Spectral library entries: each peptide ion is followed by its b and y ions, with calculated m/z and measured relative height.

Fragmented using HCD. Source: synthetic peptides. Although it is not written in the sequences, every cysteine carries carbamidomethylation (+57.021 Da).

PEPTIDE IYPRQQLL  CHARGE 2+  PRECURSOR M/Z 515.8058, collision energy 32
{132.102, 6} [y1]
{245.186, 3} [y2]
{277.155, 7} [b2]
{377.732, 4} [y6^2]
{393.716, 1} [b6^2]
{657.404, 3} [y5]
{754.457, 100} [y6]
{786.426, 8} [b6]
{899.510, 2} [b7]
{917.520, 7} [y7]

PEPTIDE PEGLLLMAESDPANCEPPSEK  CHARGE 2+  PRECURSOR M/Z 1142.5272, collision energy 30
{147.113, 2} [y1]
{227.103, 12} [b2]
{284.124, 21} [b3]
{363.187, 2} [y3]
{397.208, 36} [b4]
{460.240, 10} [y4]
{510.292, 29} [b5]
{557.293, 100} [y5]
{623.376, 22} [b6]
{686.336, 7} [y6]
{754.417, 8} [b7]
{825.454, 5} [b8]
{846.366, 7} [y7]
{954.496, 6} [b9]
{960.409, 6} [y8]
{1041.529, 2} [b10]
{1128.499, 51} [y10]
{1156.555, 10} [b11]
{1243.526, 7} [y11]
{1330.558, 11} [y12]
{1459.601, 8} [y13]
{1530.638, 12} [y14]
{1661.678, 9} [y15]

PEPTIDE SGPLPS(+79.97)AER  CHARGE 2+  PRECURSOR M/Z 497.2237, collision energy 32
{145.061, 8} [b2]
{175.119, 33} [y1]
{242.114, 100} [b3]
{320.129, 38} [y5^2]
{355.198, 9} [b4]
{375.199, 7} [y3]
{376.671, 3} [y6^2]
{425.197, 14} [y7^2]
{542.197, 5} [y4]
{639.250, 35} [y5]
{849.387, 3} [y7]

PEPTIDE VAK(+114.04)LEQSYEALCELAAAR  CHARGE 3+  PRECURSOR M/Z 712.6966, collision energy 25
{171.113, 8} [b2]
{175.119, 10} [y1]
{246.156, 9} [y2]
{317.193, 23} [y3]
{388.230, 34} [y4]
{395.697, 16} [y7^2]
{413.251, 9} [b3]
{452.239, 10} [y8^2]
{487.758, 5} [y9^2]
{501.314, 30} [y5]
{517.269, 2} [b8^2]
{526.335, 8} [b4]
{552.279, 3} [y10^2]
{581.791, 16} [b9^2]
{617.309, 21} [b10^2]
{630.357, 47} [y6]
{633.811, 2} [y11^2]
{655.377, 9} [b5]
{673.851, 6} [b11^2]
{741.356, 3} [y13^2]
{783.436, 12} [b6]
{790.388, 100} [y7]
{818.388, 3} [b13^2]
{870.468, 10} [b7]
{903.472, 36} [y8]
{945.967, 4} [b16^2]
{974.509, 29} [y9]
{983.489, 7} [y16^2]
{1033.531, 7} [b8]
{1103.551, 14} [y10]
{1162.574, 7} [b9]
{1233.611, 17} [b10]
{1346.695, 10} [b11]

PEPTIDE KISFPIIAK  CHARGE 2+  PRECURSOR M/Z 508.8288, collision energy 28
{147.113, 12} [y1]
{218.150, 19} [y2]
{242.186, 10} [b2]
{287.173, 1} [b5^2]
{329.218, 2} [b3]
{331.234, 9} [y3]
{400.257, 1} [b7^2]
{476.287, 3} [b4]
{541.371, 23} [y5]
{573.340, 1} [b5]
{686.424, 11} [b6]
{688.439, 9} [y6]
{775.471, 100} [y7]
{799.508, 11} [b7]
{870.545, 8} [b8]
{888.555, 44} [y8]

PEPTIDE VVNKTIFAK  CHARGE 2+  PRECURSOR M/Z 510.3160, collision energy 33
{147.113, 35} [y1]
{199.144, 39} [b2]
{218.150, 27} [y2]
{313.187, 7} [b3]
{354.226, 4} [y6^2]
{365.218, 36} [y3]
{411.248, 43} [y7^2]
{441.282, 4} [b4]
{460.782, 42} [y8^2]
{478.302, 20} [y4]
{542.330, 7} [b5]
{579.350, 51} [y5]
{655.414, 4} [b6]
{707.445, 31} [y6]
{802.482, 4} [b7]
{821.488, 100} [y7]
{873.519, 2} [b8]
{920.556, 17} [y8]

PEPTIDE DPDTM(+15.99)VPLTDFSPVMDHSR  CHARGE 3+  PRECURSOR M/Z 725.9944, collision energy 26
{175.119, 11} [y1]
{213.087, 11} [b2]
{328.114, 11} [b3]
{399.210, 11} [y3]
{421.203, 53} [y7^2]
{429.162, 11} [b4]
{464.719, 21} [y8^2]
{538.253, 11} [y9^2]
{576.197, 16} [b5]
{645.277, 16} [y5]
{675.265, 47} [b6]
{744.346, 11} [y6]
{751.359, 100} [y13^2]
{800.893, 26} [y14^2]
{841.398, 79} [y7]
{874.411, 21} [y15^2]
{924.935, 11} [y16^2]
{928.431, 26} [y8]
{982.448, 11} [y17^2]
{1101.477, 16} [b10]
{1190.526, 21} [y10]

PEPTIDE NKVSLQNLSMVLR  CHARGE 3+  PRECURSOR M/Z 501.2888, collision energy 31
{175.119, 9} [y1]
{288.203, 8} [y2]
{335.698, 3} [b6^2]
{342.214, 10} [b3]
{387.271, 19} [y3]
{392.719, 4} [b7^2]
{429.246, 8} [b4]
{449.261, 2} [b8^2]
{518.312, 36} [y4]
{542.330, 13} [b5]
{605.344, 100} [y5]
{670.388, 20} [b6]
{718.428, 12} [y6]
{784.431, 34} [b7]
{832.471, 17} [y7]
{897.515, 2} [b8]

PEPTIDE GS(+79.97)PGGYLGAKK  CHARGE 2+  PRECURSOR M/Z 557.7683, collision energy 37
{147.113, 50} [y1]
{225.027, 2} [b2]
{275.208, 25} [y2]
{346.245, 7} [y3]
{403.266, 25} [y4]
{445.758, 29} [y9^2]
{516.350, 18} [y5]
{679.414, 7} [y6]
{736.435, 24} [y7]
{793.457, 100} [y8]
{890.509, 8} [y9]

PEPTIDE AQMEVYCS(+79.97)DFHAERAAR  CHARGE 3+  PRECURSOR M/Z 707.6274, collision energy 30
{175.119, 9} [y1]
{200.103, 100} [b2]
{331.143, 14} [b3]
{337.191, 4} [y6^2]
{405.720, 5} [y7^2]
{460.186, 14} [b4]
{479.254, 27} [y8^2]
{536.768, 10} [y9^2]
{559.254, 4} [b5]
{620.267, 5} [y10^2]
{673.374, 6} [y6]
{700.282, 7} [y11^2]
{781.814, 47} [y12^2]
{831.348, 41} [y13^2]
{895.869, 23} [y14^2]
{957.501, 8} [y8]
{961.390, 75} [y15^2]

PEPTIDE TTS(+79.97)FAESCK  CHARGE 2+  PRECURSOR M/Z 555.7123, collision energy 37
{147.113, 25} [y1]
{203.103, 29} [b2]
{297.631, 2} [y5^2]
{307.143, 46} [y2]
{370.101, 2} [b3]
{371.165, 11} [y6^2]
{394.175, 76} [y3]
{523.218, 55} [y4]
{594.255, 100} [y5]
{741.324, 32} [y6]
{908.322, 7} [y7]

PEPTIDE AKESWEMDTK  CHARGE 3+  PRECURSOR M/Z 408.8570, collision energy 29
{147.113, 37} [y1]
{200.139, 14} [b2]
{247.618, 4} [y4^2]
{248.160, 100} [y2]
{301.650, 2} [b5^2]
{329.182, 11} [b3]
{363.187, 30} [y3]
{416.214, 9} [b4]
{494.228, 58} [y4]
{577.263, 1} [y9^2]
{602.293, 14} [b5]
{623.271, 33} [y5]
{731.336, 4} [b6]
{896.382, 4} [y7]

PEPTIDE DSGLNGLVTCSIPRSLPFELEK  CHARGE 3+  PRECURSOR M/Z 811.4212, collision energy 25
{147.113, 2} [y1]
{203.066, 5} [b2]
{260.088, 17} [b3]
{276.155, 2} [y2]
{373.172, 19} [b4]
{389.239, 2} [y3]
{487.215, 10} [b5]
{544.236, 4} [b6]
{608.340, 10} [y10^2]
{657.320, 9} [b7]
{664.882, 3} [y11^2]
{708.398, 4} [y12^2]
{756.389, 4} [b8]
{762.403, 5} [y6]
{788.414, 11} [y13^2]
{838.937, 59} [y14^2]
{888.472, 90} [y15^2]
{945.014, 20} [y16^2]
{957.991, 1} [b18^2]
{973.524, 70} [y17^2]
{1030.546, 100} [y18^2]
{1087.088, 4} [y19^2]
{1115.599, 6} [y20^2]
{1215.673, 2} [y10]

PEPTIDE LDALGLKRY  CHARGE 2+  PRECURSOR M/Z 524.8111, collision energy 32
{182.081, 6} [y1]
{229.118, 46} [b2]
{300.155, 43} [b3]
{318.695, 8} [y5^2]
{338.182, 6} [y2]
{375.237, 19} [y6^2]
{410.756, 43} [y7^2]
{413.239, 2} [b4]
{434.274, 3} [b8^2]
{466.277, 13} [y3]
{468.269, 30} [y8^2]
{470.261, 2} [b5]
{579.361, 10} [y4]
{636.383, 100} [y5]
{749.467, 29} [y6]
{820.504, 33} [y7]
{935.531, 28} [y8]